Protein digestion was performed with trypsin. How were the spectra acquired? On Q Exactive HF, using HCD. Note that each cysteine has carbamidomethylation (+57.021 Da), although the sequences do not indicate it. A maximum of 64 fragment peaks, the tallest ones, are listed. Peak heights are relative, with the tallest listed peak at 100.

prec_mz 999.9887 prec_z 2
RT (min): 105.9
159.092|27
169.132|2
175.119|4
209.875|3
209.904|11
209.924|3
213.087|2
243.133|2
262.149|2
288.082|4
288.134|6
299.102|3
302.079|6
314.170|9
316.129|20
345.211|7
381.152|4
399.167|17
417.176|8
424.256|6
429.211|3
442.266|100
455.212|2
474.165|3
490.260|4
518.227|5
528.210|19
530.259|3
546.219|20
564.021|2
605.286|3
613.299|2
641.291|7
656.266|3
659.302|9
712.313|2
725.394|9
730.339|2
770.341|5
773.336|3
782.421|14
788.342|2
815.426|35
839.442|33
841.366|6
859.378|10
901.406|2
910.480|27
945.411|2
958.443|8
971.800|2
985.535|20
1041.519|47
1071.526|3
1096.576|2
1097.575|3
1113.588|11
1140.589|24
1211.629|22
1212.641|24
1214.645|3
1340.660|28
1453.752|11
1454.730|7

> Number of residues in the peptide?
It contains 18 residues.

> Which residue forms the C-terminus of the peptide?
Residue: lysine (K).

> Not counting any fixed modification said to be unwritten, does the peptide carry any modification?
The answer is no.

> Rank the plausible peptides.
1) ETWEIEAVMAGGPWPPTK, probability 0.99

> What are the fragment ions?
y3 (345.21); y4 (442.27); y6 (725.39); y7 (782.42); y8 (839.44); y9 (910.48); y10 (1041.52); y11 (1140.59); y12 (1211.63); y13 (1340.66); y14 (1453.75); b3 (417.18); b4 (546.22); b5 (659.30); b6 (788.34); b7 (859.38); b8 (958.44); y4-H2O (424.26); b2-H2O (213.09); b3-H2O (399.17); b4-H2O (528.21); b5-H2O (641.29); b6-H2O (770.34); b7-H2O (841.37); a4 (518.23); EI internal (243.13); TW internal (288.13); IEA internal (314.17); WE internal (316.13); WEI internal (429.21); TWEI internal (530.26); immonium W (159.09); y12 isotope (1212.64)